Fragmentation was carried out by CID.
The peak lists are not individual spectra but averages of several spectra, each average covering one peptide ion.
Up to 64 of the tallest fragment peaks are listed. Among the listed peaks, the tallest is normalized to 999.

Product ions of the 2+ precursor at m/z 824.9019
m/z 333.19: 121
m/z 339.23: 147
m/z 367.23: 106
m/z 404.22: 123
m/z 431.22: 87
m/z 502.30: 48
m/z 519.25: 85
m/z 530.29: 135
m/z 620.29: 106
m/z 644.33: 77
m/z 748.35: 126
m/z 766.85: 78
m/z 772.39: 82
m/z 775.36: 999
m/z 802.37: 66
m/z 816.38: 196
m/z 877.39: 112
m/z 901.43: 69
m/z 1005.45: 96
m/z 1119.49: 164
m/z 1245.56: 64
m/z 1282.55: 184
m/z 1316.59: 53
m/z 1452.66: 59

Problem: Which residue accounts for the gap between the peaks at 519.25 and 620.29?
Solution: Gap 101.04: threonine (T), residue mass 101.05.

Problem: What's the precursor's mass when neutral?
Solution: Subtract 1.00728 from the m/z and multiply the result by 2: 1647.789 Da.

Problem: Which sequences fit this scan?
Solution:
1) VPGIYNQEQTDAWK (0.99)

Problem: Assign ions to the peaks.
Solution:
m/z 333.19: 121 [y2]
m/z 339.23: 147 [a4]
m/z 367.23: 106 [b4]
m/z 404.22: 123 [y3]
m/z 431.22: 87 [int. PGIY]
m/z 502.30: 48 [a5]
m/z 519.25: 85 [y4]
m/z 530.29: 135 [b5]
m/z 620.29: 106 [y5]
m/z 644.33: 77 [b6]
m/z 748.35: 126 [y6]
m/z 766.85: 78 [y13-NH3++]
m/z 772.39: 82 [b7]
m/z 775.36: 999 [y13++]
m/z 802.37: 66 [?]
m/z 816.38: 196 [precursor-NH3++]
m/z 877.39: 112 [y7]
m/z 901.43: 69 [b8]
m/z 1005.45: 96 [y8]
m/z 1119.49: 164 [y9]
m/z 1245.56: 64 [b11]
m/z 1282.55: 184 [y10]
m/z 1316.59: 53 [b12]
m/z 1452.66: 59 [y12]

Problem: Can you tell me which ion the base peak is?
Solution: Ion y13++ is the peak at m/z 775.36: the last 13 residues (PGIYNQEQTDAWK), charge 2+.